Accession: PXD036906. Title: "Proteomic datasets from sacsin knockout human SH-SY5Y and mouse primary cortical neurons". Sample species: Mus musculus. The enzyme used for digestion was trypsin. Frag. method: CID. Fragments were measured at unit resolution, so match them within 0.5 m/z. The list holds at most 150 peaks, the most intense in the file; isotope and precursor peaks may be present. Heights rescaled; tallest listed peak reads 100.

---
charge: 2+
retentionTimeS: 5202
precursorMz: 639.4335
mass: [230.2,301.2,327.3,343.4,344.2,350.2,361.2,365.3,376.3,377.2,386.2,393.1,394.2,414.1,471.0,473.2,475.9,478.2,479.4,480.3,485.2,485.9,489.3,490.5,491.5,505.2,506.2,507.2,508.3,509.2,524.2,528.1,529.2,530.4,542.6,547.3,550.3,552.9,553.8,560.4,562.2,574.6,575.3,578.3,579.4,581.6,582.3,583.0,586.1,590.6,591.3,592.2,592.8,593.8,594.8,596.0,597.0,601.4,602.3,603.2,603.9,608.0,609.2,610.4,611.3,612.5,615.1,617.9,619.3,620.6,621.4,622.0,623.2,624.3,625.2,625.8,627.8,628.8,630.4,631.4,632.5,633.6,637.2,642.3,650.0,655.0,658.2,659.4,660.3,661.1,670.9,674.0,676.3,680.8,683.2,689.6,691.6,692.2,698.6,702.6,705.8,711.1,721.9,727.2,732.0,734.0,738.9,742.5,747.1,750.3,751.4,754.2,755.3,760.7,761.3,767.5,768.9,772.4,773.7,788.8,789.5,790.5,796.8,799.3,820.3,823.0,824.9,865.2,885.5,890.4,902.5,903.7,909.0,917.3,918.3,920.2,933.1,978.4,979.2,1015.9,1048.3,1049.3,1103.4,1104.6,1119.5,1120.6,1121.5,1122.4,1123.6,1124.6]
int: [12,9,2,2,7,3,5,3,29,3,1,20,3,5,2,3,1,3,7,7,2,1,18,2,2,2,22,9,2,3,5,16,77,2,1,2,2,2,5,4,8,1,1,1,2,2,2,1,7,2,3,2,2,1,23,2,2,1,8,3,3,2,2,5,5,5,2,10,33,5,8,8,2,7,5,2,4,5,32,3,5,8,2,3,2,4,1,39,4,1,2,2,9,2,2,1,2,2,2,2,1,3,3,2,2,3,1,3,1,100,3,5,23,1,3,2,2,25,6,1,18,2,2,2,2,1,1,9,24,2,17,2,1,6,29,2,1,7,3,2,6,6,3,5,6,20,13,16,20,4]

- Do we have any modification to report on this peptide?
  Yes (a TMT 6/10/11-plex tag on the N-terminus and a TMT 6/10/11-plex tag on K7).

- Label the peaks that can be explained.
  376.3 is y1+; 489.3 is y2+; 602.3 is y3+; 659.4 is y4+; 772.4 is y5+; 885.5 is y6+; 393.1 is b1+; 506.2 is b2+; 619.3 is b3+; 676.3 is b4+; 789.5 is b5+; 902.5 is b6+; 478.2 is a2+; 591.3 is a3+; 630.4 is p-H2O++; 377.2 is y1+ 13C; 394.2 is b1+ 13C; 490.5 is y2+ 13C; 507.2 is b2+ 13C; 603.2 is y3+ 13C; 660.3 is y4+ 13C; 790.5 is b5+ 13C

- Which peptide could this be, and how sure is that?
  [+229.1629]-YLLGLIK[+229.1629] [99%]